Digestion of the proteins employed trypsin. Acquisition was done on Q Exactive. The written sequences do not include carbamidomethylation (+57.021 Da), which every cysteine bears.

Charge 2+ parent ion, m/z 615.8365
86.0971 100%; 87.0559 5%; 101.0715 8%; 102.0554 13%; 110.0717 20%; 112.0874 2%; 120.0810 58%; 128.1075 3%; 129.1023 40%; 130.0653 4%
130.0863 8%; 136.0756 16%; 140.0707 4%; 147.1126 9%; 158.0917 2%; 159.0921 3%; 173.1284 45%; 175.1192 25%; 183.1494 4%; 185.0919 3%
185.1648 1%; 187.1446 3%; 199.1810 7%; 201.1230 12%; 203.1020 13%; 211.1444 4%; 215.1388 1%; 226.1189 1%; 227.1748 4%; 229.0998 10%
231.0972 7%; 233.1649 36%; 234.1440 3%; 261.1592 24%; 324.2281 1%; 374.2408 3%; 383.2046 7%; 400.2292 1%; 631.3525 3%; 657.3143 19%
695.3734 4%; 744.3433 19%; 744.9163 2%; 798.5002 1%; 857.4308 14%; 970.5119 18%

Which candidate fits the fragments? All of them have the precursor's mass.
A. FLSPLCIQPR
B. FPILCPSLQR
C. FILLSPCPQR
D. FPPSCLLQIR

It's C: FILLSPCPQR. A count of matched b and y ions gives 4 for A, 1 for B, 8 for C and 1 for D.

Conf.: secure
Fragment ions: {"86.0971": "imm. L/I", "120.0810": "imm. F", "173.1284": "LS-CO internal", "233.1649": "a2+", "175.1192": "y1+", "261.1592": "b2+", "744.3433": "y6+", "657.3143": "y5+", "970.5119": "y8+", "857.4308": "y7+", "201.1230": "LS internal", "101.0715": "imm. Q", "199.1810": "IL-CO internal", "383.2046": "y3-NH3+", "227.1748": "IL internal", "185.0919": "SP internal", "374.2408": "b3+", "158.0917": "y1-NH3+", "112.0874": "imm. R-NH3", "400.2292": "y3+", "226.1189": "PQ internal"}